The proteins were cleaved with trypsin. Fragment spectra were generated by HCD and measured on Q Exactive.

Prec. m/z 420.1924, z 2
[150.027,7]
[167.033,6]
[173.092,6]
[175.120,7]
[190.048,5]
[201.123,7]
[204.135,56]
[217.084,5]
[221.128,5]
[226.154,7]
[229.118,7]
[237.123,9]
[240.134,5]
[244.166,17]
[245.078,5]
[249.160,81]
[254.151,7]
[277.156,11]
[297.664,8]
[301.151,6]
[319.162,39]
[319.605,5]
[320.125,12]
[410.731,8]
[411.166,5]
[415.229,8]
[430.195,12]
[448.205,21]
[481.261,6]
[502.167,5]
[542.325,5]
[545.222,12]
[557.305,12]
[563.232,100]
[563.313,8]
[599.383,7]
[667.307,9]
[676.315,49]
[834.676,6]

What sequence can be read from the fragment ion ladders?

The precursor ion at m/z 420.1924 carries charge 2+, so its neutral mass is 838.370 Da.

y ions in order from the C-terminus, measured from water plus a proton (19.018):
y2 204.135: +185.117 = a gap that fits G + K (order open)
y3 319.162: +115.027 = maybe D
y4 448.205: +129.043 = E
y5 563.232: +115.027 = D
y6 676.315: +113.083 = L/I
MH+ minus the last y ion: 163.06 = Y

So far the sequence reads YLDE[115.027][185.117], with masses in place of the unread parts. L = Leu or Ile.

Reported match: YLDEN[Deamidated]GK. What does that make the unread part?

N[Deamidated] accounts for the 115.027 gap (calc. 115.027).
GK accounts for the 185.117 gap (calc. 185.116).
Total: 838.371 Da calculated, 838.370 Da from the precursor.

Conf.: high
Peak identities: 563.232: y5, 249.160: a2, 204.135: y2, 676.315: y6, 319.162: y3, 448.205: y4, 430.195: y4-H2O, 545.222: y5-H2O, 277.156: b2, 201.123: internal LD-CO, 229.118: internal LD, 301.151: y3-H2O, 217.084: internal DE-CO, 245.078: internal DE